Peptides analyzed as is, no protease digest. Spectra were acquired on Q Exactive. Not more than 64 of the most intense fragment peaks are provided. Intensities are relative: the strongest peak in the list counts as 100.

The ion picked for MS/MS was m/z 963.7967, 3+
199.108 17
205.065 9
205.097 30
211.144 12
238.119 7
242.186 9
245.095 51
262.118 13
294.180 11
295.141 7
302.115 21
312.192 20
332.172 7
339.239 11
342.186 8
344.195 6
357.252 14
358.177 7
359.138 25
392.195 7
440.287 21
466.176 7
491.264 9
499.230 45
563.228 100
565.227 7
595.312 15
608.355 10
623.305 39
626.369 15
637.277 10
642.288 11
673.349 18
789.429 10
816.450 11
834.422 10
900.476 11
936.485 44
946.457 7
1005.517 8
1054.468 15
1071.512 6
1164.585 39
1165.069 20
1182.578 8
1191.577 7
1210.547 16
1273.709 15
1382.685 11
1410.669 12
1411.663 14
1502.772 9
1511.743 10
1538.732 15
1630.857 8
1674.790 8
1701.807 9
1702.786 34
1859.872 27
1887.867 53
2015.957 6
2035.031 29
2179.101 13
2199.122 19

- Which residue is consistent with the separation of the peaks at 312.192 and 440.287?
  Subtraction gives 128.095, which matches the residue mass of lysine (K) (128.095).

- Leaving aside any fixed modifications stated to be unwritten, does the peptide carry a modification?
  Yes, specifically oxidation on M21.

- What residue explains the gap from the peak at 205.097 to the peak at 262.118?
  The residue mass of glycine (G) is 57.021, which matches the gap of 57.021.

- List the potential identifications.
  1) TPLKWYQSIRPPYPSYGYEPM(+15.99)GGW, 99%

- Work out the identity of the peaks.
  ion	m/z
y5	563.228
y5-CH4SO	499.230
y1	205.097
b17	2035.031
internal PM(+15.99)GG	359.138
b4	440.287
internal PM(+15.99)G	302.115
b3	312.192
b2	199.108
b5	626.369
b10	1273.709
y2	262.118
b3-H2O	294.180
internal PLK	339.239
b6	789.429
b5-H2O	608.355
internal PPY	358.177
y4	466.176